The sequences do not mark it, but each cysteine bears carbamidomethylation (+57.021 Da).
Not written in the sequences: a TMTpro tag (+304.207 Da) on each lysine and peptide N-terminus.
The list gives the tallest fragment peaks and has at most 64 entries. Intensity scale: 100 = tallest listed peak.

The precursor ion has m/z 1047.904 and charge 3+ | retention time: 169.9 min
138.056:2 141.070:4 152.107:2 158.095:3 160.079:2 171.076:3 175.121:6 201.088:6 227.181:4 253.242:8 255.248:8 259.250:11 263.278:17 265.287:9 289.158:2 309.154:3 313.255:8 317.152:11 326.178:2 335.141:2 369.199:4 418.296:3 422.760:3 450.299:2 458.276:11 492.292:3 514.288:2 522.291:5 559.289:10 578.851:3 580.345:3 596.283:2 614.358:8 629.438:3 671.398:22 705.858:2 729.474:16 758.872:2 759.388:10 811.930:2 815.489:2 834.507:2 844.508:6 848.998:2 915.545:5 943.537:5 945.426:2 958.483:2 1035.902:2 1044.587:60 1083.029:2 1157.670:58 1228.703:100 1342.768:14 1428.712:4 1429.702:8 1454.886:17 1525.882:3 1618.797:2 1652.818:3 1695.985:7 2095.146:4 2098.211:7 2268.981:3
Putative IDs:
  LPLTDAELALIATSPEGSDLASLQQQR, 0.90
Modifications: only the fixed ones
Elemental formula: C130[13C]7H230N34[15N]2O47
Intensity explained: 56%
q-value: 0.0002
Residues the ladder does not order: P2-T4, A12-S14, P15-D19, L20-L23
Fragment annotation: [(158.095, "y1-NH3"), (175.121, "y1"), (201.088, "int AE"), (418.296, "b1"), (559.289, "y4"), (705.858, "y13-H2O++"), (729.474, "b4"), (844.508, "b5"), (915.545, "b6"), (943.537, "y8"), (1044.587, "b7"), (1157.670, "b8"), (1228.703, "b9"), (1428.712, "y13"), (1454.886, "b11"), (1695.985, "b14-H2O")]

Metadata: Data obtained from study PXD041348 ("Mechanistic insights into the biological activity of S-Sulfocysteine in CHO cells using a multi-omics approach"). The specimen is from Cricetulus griseus. Recorded for this sample: run type: fraction series; strain: CHO-K1 GS; material: cells; extract: tryptic peptides, high pH reversed-phase fraction; fraction: fraction 3. Protease: trypsin. MS instrument: timsTOF Pro.